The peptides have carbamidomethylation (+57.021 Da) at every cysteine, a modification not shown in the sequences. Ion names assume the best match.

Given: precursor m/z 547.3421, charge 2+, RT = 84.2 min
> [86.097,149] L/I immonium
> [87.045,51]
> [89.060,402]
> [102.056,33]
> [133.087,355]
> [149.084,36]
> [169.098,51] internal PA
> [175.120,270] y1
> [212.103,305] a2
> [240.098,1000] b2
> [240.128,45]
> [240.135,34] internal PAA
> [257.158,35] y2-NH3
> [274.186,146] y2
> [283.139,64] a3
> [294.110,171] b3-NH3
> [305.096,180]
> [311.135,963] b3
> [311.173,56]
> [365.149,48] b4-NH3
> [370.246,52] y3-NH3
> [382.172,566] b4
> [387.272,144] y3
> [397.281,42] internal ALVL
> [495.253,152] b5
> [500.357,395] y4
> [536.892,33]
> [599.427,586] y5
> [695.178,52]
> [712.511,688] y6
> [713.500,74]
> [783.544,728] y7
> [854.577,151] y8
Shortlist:
  (+27.99)-NPAALVLLVR	0.85
Modified residues: formylation on the N-terminus; Elemental formula: C50H88N14O13; Calculated mass: 1092.6655 Da; Precursor error: +3.8 ppm; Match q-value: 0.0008; From protein: Coatomer subunit gamma (SMACR_05435, A0A8S8ZPL8); Organism: Sordaria macrospora; Observed mass: 1092.670 Da

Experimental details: The sample was prepared from Sordaria macrospora. Proteins were subjected to digestion with trypsin. Measured on Q Exactive HF (HCD).